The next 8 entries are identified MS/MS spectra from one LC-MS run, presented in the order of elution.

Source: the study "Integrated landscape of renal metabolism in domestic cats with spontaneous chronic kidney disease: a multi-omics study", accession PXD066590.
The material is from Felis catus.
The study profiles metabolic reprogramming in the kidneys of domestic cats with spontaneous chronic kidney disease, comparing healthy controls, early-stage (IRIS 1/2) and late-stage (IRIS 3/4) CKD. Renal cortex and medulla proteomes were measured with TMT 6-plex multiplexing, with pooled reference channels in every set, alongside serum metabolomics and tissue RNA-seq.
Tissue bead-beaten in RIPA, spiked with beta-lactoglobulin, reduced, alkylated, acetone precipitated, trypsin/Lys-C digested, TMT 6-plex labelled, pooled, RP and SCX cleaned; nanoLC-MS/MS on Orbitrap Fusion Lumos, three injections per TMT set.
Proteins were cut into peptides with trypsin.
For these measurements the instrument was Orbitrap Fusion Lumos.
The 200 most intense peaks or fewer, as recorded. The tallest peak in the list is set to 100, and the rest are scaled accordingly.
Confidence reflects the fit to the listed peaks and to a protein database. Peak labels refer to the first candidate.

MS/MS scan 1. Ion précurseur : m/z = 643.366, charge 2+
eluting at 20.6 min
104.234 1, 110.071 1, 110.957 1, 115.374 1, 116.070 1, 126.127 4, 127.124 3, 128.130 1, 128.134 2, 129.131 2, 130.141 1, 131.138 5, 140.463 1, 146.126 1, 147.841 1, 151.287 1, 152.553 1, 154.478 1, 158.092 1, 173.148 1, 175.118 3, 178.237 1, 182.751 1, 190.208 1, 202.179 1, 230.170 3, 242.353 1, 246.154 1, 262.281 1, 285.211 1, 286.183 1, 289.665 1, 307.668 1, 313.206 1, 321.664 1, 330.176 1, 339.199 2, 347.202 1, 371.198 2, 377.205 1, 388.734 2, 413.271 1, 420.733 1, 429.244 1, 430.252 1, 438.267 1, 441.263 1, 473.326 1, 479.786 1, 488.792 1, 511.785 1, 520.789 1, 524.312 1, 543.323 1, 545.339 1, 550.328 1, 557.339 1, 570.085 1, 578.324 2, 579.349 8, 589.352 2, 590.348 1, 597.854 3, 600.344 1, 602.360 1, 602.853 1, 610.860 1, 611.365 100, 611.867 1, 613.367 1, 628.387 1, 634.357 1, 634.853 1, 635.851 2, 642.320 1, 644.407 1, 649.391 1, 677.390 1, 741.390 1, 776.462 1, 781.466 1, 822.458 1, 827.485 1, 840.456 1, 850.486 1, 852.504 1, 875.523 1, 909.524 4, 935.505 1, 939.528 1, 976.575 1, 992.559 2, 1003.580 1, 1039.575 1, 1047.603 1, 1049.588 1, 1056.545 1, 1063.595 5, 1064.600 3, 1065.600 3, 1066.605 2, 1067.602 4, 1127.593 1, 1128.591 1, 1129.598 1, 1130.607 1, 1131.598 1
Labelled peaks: 175.118 y1 +R, 246.154 y2 +A, 347.202 y3 +T, 545.339 y5 +VV, 781.466 y7 +HV, 852.504 y8 +A, 909.524 y9 +G, 377.205 b1 +[TMT6plex]-M[Oxidation], 741.390 b5, 371.198 b5++, 840.456 b6 +V, 420.733 b6++, 939.528 b7 +V, 520.789 b8++ +T, 158.092 y1-NH3, 330.176 y3-NH3, 429.244 y4-NH3, 441.263 b3-CH4SO, 578.324 b4-CH4SO, 677.390 b5-CH4SO, 776.462 b6-CH4SO, 875.523 b7-CH4SO, 976.575 b8-CH4SO, 511.785 b8-H2O++, 611.365 precursor-CH4SO++, 634.357 precursor-H2O++, 634.853 precursor-NH3++, 110.071 imm H, 230.170 intact tag, 126.127 tag reporter, 127.124 tag reporter, 128.130 tag reporter, 128.134 tag reporter, 129.131 tag reporter, 130.141 tag reporter, 131.138 tag reporter, 611.867 precursor-CH4SO++ isotope
Proposed peptides: {"[TMT6plex]-M[Oxidation]GAHVVVTAR": "90%"}
Modified residues: a TMT 6/10/11-plex tag on the N-terminus and oxidation on M1
Bonds covered: 8 of 9
Order taken from the database: H4-V5

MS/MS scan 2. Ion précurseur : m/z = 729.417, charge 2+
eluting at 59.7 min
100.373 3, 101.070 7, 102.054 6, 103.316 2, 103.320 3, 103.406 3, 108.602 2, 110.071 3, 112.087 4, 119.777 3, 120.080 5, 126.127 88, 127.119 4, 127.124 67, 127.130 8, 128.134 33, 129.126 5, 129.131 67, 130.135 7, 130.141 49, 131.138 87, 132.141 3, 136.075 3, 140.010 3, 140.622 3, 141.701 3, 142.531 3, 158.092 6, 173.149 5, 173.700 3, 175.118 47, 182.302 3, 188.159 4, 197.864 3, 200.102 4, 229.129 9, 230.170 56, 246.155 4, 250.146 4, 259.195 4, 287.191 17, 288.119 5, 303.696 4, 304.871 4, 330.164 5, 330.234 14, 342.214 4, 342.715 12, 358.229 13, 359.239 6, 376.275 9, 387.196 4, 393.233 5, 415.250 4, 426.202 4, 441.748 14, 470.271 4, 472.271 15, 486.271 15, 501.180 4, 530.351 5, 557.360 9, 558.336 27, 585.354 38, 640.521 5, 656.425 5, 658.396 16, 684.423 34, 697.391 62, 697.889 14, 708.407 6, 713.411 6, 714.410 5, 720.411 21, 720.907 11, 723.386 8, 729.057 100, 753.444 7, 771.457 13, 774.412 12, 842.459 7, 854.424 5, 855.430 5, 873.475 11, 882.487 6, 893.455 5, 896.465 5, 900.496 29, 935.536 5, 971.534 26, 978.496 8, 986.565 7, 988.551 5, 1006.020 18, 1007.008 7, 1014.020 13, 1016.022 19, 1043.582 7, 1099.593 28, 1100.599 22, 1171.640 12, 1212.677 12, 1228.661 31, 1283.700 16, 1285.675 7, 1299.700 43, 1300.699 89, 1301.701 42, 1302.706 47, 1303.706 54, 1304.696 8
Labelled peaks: 175.118 y1 +R, 246.155 y2 +A, 359.239 y3 +L, 558.336 y5 +AQ, 774.412 y7 +SE, 873.475 y8 +V, 986.565 y9 +L, 1043.582 y10 +G, 1171.640 y12 +AG, 287.191 b1 +[TMT6plex]-G, 358.229 b2 +A, 415.250 b3 +G, 472.271 b4 +G, 585.354 b5 +L, 684.423 b6 +V, 771.457 b7 +S, 900.496 b8 +E, 971.534 b9 +A, 1099.593 b10 +Q, 1212.677 b11 +L, 158.092 y1-NH3, 229.129 y2-NH3, 342.214 y3-NH3, 470.271 y4-NH3, 753.444 b7-H2O, 882.487 b8-H2O, 259.195 a1, 330.234 a2, 557.360 a5, 656.425 a6, 720.411 precursor-H2O++, 288.119 int SEA, 101.070 imm Q, 102.054 imm E, 112.087 imm R-NH3, 230.170 intact tag, 126.127 tag reporter, 127.119 tag reporter, 127.124 tag reporter, 127.130 tag reporter, 128.134 tag reporter, 129.126 tag reporter, 129.131 tag reporter, 130.135 tag reporter, 130.141 tag reporter, 131.138 tag reporter, 132.141 tag reporter isotope, 720.907 precursor-H2O++ isotope, 1100.599 b10 isotope
Proposed peptides: {"[TMT6plex]-GAGGLVSEAQLAR": "99%"}
Modified residues: a TMT 6/10/11-plex tag on the N-terminus
Bonds covered: 12 of 12
Species: Felis catus
Order taken from the database: none

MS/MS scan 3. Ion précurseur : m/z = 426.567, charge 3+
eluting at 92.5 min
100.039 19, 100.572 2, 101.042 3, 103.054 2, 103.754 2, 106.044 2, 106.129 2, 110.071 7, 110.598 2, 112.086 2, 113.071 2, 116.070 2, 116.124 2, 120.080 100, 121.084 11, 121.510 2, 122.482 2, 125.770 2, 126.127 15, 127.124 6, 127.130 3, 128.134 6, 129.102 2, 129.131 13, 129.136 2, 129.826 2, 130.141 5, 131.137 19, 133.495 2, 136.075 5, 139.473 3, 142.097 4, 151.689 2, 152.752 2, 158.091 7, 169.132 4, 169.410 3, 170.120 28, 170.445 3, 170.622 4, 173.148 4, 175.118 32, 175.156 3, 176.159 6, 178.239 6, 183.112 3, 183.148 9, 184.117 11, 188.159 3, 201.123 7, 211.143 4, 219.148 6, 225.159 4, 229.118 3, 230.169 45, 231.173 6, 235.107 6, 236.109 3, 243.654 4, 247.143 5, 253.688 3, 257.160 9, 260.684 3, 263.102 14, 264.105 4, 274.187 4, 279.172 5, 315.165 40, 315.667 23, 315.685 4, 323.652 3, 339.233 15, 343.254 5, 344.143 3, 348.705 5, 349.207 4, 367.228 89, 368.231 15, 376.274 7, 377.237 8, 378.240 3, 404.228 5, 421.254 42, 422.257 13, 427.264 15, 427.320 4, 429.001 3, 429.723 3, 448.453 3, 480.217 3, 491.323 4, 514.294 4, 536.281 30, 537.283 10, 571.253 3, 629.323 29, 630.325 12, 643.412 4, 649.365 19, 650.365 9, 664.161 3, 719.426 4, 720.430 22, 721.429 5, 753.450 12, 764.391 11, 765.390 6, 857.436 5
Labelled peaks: 175.118 y1 +R, 274.187 y2 +V, 421.254 y3 +F, 536.281 y4 +D, 649.365 y5 +L, 764.391 y6 +D, 367.228 b1 +[TMT6plex]-H, 184.117 b1++, 514.294 b2 +F, 629.323 b3 +D, 315.165 b3++, 857.436 b5 +LD, 158.091 y1-NH3, 257.160 y2-NH3, 404.228 y3-NH3, 339.233 a1, 201.123 int DL-CO, 219.148 int FV-CO, 229.118 int DL, 235.107 int FD-CO, 247.143 int FV, 263.102 int FD, 344.143 int DLD, 110.071 imm H, 112.086 imm R-NH3, 120.080 imm F, 230.169 intact tag, 126.127 tag reporter, 127.124 tag reporter, 127.130 tag reporter, 128.134 tag reporter, 129.131 tag reporter, 129.136 tag reporter, 130.141 tag reporter, 131.137 tag reporter, 121.084 imm F isotope, 231.173 intact tag isotope, 264.105 int FD isotope, 315.667 b3++ isotope, 368.231 b1 isotope, 422.257 y3 isotope, 537.283 y4 isotope, 630.325 b3 isotope, 650.365 y5 isotope, 765.390 y6 isotope
Proposed peptides: {"[TMT6plex]-HFDLDFVR": "99%"}
Modified residues: a TMT 6/10/11-plex tag on the N-terminus
Bonds covered: 7 of 7
Species: Felis catus
Order taken from the database: none

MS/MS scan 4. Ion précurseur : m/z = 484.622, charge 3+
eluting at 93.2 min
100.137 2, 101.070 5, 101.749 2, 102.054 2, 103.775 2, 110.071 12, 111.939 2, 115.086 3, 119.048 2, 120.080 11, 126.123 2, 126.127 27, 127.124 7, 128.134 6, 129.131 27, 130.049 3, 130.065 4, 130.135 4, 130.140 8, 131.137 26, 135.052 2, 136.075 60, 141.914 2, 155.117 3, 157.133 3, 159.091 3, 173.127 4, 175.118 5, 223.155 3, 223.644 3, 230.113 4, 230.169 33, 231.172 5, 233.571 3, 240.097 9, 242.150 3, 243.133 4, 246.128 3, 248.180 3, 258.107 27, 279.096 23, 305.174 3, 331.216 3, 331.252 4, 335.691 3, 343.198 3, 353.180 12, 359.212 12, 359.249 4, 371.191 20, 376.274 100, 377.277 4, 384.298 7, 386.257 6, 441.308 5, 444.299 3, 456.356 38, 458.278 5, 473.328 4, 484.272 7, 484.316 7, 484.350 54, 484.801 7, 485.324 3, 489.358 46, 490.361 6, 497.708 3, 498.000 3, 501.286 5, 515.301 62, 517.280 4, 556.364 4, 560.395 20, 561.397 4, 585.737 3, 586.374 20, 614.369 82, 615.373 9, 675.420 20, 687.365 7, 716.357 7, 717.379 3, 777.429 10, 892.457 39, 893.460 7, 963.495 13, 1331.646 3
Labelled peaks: 376.274 y1 +K[TMT6plex], 489.358 y2 +L, 560.395 y3 +A, 675.420 y4 +D, 359.212 b1 +[TMT6plex]-E, 458.278 b2 +V, 515.301 b3 +G, 614.369 b4 +V, 777.429 b5 +Y, 892.457 b6 +D, 963.495 b7 +A, 359.249 y1-NH3, 331.216 a1, 586.374 a4, 279.096 int YD, 102.054 imm E, 136.075 imm Y, 230.169 intact tag, 126.123 tag reporter, 126.127 tag reporter, 127.124 tag reporter, 128.134 tag reporter, 129.131 tag reporter, 130.135 tag reporter, 130.140 tag reporter, 131.137 tag reporter, 231.172 intact tag isotope, 377.277 y1 isotope, 490.361 y2 isotope, 561.397 y3 isotope, 615.373 b4 isotope, 893.460 b6 isotope
Proposed peptides: {"[TMT6plex]-EVGVYDALK[TMT6plex]": "99%"}
Modified residues: a TMT 6/10/11-plex tag on the N-terminus and a TMT 6/10/11-plex tag on K9
Bonds covered: 8 of 8
Species: Felis catus
Order taken from the database: none

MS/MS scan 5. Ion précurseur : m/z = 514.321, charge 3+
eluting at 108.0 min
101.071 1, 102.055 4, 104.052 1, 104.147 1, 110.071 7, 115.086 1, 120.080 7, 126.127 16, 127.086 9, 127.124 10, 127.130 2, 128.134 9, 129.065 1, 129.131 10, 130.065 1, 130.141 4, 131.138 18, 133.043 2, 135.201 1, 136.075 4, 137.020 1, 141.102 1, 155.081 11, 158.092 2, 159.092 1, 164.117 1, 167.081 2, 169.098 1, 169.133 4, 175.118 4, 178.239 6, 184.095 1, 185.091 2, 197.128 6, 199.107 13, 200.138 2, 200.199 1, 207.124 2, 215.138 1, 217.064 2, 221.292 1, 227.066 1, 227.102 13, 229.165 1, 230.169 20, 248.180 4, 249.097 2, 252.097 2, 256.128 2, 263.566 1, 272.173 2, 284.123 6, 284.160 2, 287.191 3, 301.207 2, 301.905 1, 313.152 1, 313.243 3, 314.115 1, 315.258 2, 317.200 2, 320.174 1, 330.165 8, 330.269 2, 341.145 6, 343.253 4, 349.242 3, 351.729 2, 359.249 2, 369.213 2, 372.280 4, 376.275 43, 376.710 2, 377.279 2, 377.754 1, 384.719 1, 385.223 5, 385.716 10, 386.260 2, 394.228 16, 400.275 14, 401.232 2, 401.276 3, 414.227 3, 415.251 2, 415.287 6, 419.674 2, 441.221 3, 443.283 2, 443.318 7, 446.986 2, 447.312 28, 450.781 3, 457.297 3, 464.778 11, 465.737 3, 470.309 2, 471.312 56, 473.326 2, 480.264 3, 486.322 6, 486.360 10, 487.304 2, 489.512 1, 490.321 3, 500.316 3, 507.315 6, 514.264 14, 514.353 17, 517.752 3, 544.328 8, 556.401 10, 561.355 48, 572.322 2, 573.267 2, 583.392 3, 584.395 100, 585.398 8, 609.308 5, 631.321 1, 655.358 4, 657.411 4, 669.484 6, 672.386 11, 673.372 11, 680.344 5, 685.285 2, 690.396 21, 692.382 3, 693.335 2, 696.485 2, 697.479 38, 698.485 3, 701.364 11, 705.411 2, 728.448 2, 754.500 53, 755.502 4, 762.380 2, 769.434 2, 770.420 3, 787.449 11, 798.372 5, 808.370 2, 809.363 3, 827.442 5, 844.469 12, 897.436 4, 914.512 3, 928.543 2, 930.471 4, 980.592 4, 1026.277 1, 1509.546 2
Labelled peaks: 376.275 y1 +K[TMT6plex], 447.312 y2 +A, 561.355 y3 +N, 690.396 y4 +E, 787.449 y5 +P, 394.228 y5++, 844.469 y6 +G, 287.191 b1 +[TMT6plex]-G, 400.275 b2 +L, 471.312 b3 +A, 584.395 b4 +L, 697.479 b5 +L, 754.500 b6 +G, 980.592 b8 +PE, 359.249 y1-NH3, 544.328 y3-NH3, 672.386 y4-H2O, 673.372 y4-NH3, 769.434 y5-H2O, 770.420 y5-NH3, 385.223 y5-H2O++, 385.716 y5-NH3++, 827.442 y6-NH3, 414.227 y6-NH3++, 372.280 a2, 443.318 a3, 556.401 a4, 669.484 a5, 127.086 int GP-CO, 155.081 int GP, 199.107 int PE-CO, 227.102 int PE, 284.123 int GPE, 341.145 int PEN, 102.055 imm E, 230.169 intact tag, 126.127 tag reporter, 127.124 tag reporter, 127.130 tag reporter, 128.134 tag reporter, 129.131 tag reporter, 130.141 tag reporter, 131.138 tag reporter, 377.279 y1 isotope, 401.276 b2 isotope, 585.398 b4 isotope, 698.485 b5 isotope, 755.502 b6 isotope
Proposed peptides: {"[TMT6plex]-GLALLGPENAK[TMT6plex]": "99%"}
Modified residues: a TMT 6/10/11-plex tag on the N-terminus and a TMT 6/10/11-plex tag on K11
Bonds covered: 10 of 10
Species: Felis catus
Order taken from the database: none

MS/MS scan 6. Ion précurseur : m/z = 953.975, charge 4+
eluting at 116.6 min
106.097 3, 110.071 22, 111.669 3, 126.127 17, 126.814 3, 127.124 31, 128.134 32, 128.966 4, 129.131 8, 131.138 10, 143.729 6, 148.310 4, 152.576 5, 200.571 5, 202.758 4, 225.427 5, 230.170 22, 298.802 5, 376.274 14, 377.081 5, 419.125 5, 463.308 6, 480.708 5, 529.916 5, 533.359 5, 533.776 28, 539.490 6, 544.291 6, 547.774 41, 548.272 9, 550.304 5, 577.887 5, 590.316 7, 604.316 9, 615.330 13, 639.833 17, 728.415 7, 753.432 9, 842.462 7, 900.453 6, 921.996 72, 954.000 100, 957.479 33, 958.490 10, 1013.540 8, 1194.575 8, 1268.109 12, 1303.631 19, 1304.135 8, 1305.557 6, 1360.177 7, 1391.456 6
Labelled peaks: 376.274 y1 +K[TMT6plex], 753.432 y4 +TFE, 1013.540 y13++, 1194.575 y16++ +SC[Carbamidomethyl]D, 1268.109 y17++ +F, 1303.631 y18++ +A, 1360.177 y19++ +L, 615.330 b5, 728.415 b6 +L, 842.462 b8 +GG, 957.479 b9 +D, 547.774 b10++ +H, 604.316 b11++ +L, 639.833 b12++ +A, 110.071 imm H, 230.170 intact tag, 126.127 tag reporter, 127.124 tag reporter, 128.134 tag reporter, 129.131 tag reporter, 131.138 tag reporter, 548.272 b10++ isotope, 958.490 b9 isotope, 1304.135 y18++ isotope
Proposed peptides: {"[TMT6plex]-AAAGDLGGDHLAFSC[Carbamidomethyl]DVAK[TMT6plex]EC[Carbamidomethyl]DVQNTFEK[TMT6plex]": "90%"}
Modified residues: a TMT 6/10/11-plex tag on the N-terminus, carbamidomethylation on C15, a TMT 6/10/11-plex tag on K19, carbamidomethylation on C21 and a TMT 6/10/11-plex tag on K29
Bonds covered: 11 of 28
Species: Felis catus
Order taken from the database: A1-D5, S14-D16, V17-N25, T26-E28

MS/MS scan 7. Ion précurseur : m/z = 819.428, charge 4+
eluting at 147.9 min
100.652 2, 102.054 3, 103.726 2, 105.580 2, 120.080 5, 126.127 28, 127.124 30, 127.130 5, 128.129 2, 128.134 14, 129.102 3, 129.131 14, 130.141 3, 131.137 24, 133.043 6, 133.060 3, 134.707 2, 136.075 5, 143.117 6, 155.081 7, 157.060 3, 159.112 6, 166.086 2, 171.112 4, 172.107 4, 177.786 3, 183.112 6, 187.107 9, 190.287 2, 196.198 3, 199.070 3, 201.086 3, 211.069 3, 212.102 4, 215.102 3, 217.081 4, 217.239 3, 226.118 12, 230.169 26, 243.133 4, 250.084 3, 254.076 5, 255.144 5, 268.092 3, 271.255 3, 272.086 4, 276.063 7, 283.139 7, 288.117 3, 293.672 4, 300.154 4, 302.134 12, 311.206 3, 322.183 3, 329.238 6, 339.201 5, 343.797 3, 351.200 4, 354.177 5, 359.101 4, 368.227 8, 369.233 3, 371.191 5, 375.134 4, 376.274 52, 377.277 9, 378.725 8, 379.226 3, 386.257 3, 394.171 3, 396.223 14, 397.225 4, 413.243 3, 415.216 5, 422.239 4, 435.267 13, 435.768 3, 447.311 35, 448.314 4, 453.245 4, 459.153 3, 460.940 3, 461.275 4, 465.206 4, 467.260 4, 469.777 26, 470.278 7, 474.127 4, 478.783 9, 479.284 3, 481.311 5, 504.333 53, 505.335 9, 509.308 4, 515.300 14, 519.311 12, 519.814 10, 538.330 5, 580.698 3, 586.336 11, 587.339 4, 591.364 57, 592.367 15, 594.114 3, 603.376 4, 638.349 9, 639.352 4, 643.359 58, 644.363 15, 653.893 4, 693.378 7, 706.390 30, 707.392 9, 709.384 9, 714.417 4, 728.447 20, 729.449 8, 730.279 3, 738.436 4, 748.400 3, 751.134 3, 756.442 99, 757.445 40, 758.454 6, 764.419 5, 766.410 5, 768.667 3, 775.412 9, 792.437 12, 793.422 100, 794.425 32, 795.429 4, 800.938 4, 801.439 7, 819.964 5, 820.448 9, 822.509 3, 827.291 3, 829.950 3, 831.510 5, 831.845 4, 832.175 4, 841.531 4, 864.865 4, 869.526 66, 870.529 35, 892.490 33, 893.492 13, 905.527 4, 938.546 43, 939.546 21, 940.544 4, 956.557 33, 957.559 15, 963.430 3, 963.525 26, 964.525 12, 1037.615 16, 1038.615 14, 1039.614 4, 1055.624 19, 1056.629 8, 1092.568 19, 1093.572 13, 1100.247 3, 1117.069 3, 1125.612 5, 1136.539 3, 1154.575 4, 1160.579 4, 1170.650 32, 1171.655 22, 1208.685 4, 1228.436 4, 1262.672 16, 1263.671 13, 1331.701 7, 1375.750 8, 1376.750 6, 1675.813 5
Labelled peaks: 376.274 y1 +K[TMT6plex], 447.311 y2 +A, 504.333 y3 +G, 591.364 y4 +S, 706.390 y5 +D, 793.422 y6 +S, 892.490 y7 +V, 963.525 y8 +A, 1092.568 y9 +E, 1262.672 y11 +GL, 1375.750 y12 +L, 800.938 y15++ +PGA, 329.238 b1 +[TMT6plex]-V, 386.257 b2 +G, 515.300 b3 +E, 586.336 b4 +A, 643.359 b5 +G, 756.442 b6 +L, 869.526 b7 +L, 956.557 b8 +S, 1055.624 b9 +V, 1170.650 b10 +D, 775.412 y6-H2O, 738.436 b6-H2O, 938.546 b8-H2O, 1037.615 b9-H2O, 728.447 a6, 841.531 a7, 143.117 int GL-CO, 155.081 int GP, 159.112 int SV-CO, 171.112 int GL, 187.107 int SV, 199.070 int SE-H2O, 201.086 int EA, 212.102 int GPG, 215.102 int VD, 217.081 int SE, 226.118 int AGP, 243.133 int LE, 276.063 int DC[Carbamidomethyl], 283.139 int AGPG, 288.117 int SEA, 300.154 int GLE, 302.134 int SVD, 339.201 int PGAL, 371.191 int EAGL, 375.134 int VDC[Carbamidomethyl], 396.223 int PGALG, 415.216 int LSVD, 509.308 int PGALGL, 102.054 imm E, 133.043 imm C(cam), 230.169 intact tag, 126.127 tag reporter, 127.124 tag reporter, 127.130 tag reporter, 128.129 tag reporter, 128.134 tag reporter, 129.131 tag reporter, 130.141 tag reporter, 131.137 tag reporter, 377.277 y1 isotope, 397.225 int PGALG isotope, 448.314 y2 isotope, 505.335 y3 isotope, 587.339 b4 isotope, 592.367 y4 isotope, 644.363 b5 isotope, 707.392 y5 isotope, 729.449 a6 isotope, 757.445 b6 isotope, 758.454 b6 2nd isotope, 794.425 y6 isotope, 795.429 y6 2nd isotope, 801.439 y15++ isotope, 870.529 b7 isotope, 893.492 y7 isotope, 939.546 b8-H2O isotope, 940.544 b8-H2O 2nd isotope, 957.559 b8 isotope, 964.525 y8 isotope, 1038.615 b9-H2O isotope, 1039.614 b9-H2O 2nd isotope, 1056.629 b9 isotope, 1093.572 y9 isotope, 1171.655 b10 isotope, 1263.671 y11 isotope, 1376.750 y12 isotope
Proposed peptides: {"[TMT6plex]-VGEAGLLSVDC[Carbamidomethyl]SEAGPGALGLEAVSDSGAK[TMT6plex]": "99%"}
Modified residues: a TMT 6/10/11-plex tag on the N-terminus, carbamidomethylation on C11 and a TMT 6/10/11-plex tag on K30
Bonds covered: 22 of 29
Species: Felis catus
Order taken from the database: C11-G15, P16-A18, G20-L21

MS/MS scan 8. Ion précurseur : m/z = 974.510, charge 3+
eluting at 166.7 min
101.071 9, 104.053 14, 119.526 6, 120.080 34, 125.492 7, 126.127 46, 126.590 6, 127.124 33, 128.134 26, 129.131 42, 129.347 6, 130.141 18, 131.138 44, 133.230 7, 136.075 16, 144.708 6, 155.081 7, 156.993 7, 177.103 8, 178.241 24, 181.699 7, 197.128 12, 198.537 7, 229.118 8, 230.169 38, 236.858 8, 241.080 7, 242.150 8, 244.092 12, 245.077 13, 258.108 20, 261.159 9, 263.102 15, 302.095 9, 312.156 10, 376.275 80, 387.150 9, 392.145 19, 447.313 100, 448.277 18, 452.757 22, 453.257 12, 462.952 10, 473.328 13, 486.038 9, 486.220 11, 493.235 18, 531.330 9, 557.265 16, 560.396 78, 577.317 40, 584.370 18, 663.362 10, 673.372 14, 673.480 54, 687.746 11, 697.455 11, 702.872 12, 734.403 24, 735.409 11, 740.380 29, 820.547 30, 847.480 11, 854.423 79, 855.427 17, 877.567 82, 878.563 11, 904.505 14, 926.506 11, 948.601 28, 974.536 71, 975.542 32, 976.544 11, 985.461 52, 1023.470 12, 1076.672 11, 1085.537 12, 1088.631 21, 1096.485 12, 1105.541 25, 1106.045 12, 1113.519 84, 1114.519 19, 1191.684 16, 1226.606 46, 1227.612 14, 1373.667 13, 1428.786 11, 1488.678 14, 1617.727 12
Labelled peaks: 376.275 y1 +K[TMT6plex], 447.313 y2 +A, 560.396 y3 +L, 673.480 y4 +L, 820.547 y5 +F, 877.567 y6 +G, 948.601 y7 +A, 1076.672 y8 +Q, 1191.684 y9 +D, 448.277 b2 +[TMT6plex]-AF, 577.317 b3 +E, 740.380 b4 +Y, 854.423 b5 +N, 985.461 b6 +M, 1113.519 b7 +Q, 1226.606 b8 +I, 1373.667 b9 +F, 1617.727 b11 +DE, 1096.485 b7-NH3, 229.118 int LD, 242.150 int QI, 244.092 int DQ, 245.077 int DE, 261.159 int IF, 263.102 int FD, 392.145 int FDE, 486.220 int ELDQ, 101.071 imm Q, 104.053 imm M, 120.080 imm F, 136.075 imm Y, 230.169 intact tag, 126.127 tag reporter, 127.124 tag reporter, 128.134 tag reporter, 129.131 tag reporter, 130.141 tag reporter, 131.138 tag reporter, 855.427 b5 isotope, 878.563 y6 isotope, 1114.519 b7 isotope, 1227.612 b8 isotope
Proposed peptides: {"[TMT6plex]-AFEYNMQIFDELDQAGFLLAK[TMT6plex]": "99%"}
Modified residues: a TMT 6/10/11-plex tag on the N-terminus and a TMT 6/10/11-plex tag on K21
Bonds covered: 18 of 20
Species: Felis catus
Order taken from the database: A1-F2, D10-E11